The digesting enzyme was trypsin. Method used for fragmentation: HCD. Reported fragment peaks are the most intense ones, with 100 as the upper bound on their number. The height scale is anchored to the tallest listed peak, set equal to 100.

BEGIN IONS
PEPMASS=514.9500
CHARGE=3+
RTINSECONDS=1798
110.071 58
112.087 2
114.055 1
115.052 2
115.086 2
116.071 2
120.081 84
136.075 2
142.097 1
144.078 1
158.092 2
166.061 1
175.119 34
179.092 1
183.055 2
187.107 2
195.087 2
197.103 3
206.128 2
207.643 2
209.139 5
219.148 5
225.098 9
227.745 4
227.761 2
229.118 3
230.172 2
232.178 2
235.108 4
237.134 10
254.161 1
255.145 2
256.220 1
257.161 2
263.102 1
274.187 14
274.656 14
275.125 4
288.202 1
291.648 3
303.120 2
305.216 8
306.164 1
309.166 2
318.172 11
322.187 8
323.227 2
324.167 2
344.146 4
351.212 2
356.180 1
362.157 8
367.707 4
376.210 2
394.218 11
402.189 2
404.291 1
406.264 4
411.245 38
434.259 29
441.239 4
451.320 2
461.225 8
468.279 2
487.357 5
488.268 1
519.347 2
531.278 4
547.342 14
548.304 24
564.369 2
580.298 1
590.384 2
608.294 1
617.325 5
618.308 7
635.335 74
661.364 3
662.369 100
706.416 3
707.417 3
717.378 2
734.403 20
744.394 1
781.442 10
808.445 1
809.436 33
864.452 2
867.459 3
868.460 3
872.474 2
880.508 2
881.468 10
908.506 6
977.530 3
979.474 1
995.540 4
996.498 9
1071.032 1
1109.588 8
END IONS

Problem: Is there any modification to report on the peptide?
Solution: Yes, a TMTpro tag on the N-terminus.

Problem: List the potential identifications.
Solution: {"(+304.21)-ELDFVSHHVR": "confident, 99%"}

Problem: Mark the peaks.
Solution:
- 110.071: Imm-H
- 112.087: Imm-R-NH3
- 120.081: Imm-F
- 158.092: y1-NH3
- 175.119: y1
- 187.107: VS internal
- 197.103: SH-CO internal
- 206.128: y3 2+
- 209.139: HV-CO internal
- 225.098: SH internal
- 229.118: LD internal
- 235.108: DF-CO internal
- 237.134: HV internal
- 257.161: y2-NH3
- 263.102: DF internal
- 274.187: y2
- 274.656: y4 2+
- 275.125: HH internal
- 305.216: intact tag
- 309.166: y5-H2O 2+
- 318.172: y5 2+
- 324.167: VSH internal
- 344.146: SHH-H2O internal
- 362.157: SHH internal
- 367.707: y6 2+
- 394.218: y3-NH3
- 406.264: a1
- 411.245: y3
- 434.259: b1
- 441.239: y7 2+
- 461.225: VSHH internal
- 519.347: a2
- 531.278: y4-NH3
- 547.342: b2
- 548.304: y4
- 617.325: y5-H2O
- 618.308: y5-NH3
- 635.335: y5
- 662.369: b3
- 717.378: y6-NH3
- 734.403: y6
- 781.442: a4
- 809.436: b4
- 864.452: y7-NH3
- 880.508: a5
- 881.468: y7
- 908.506: b5
- 977.530: b6-H2O
- 979.474: y8-NH3
- 995.540: b6
- 996.498: y8
- 1109.588: y9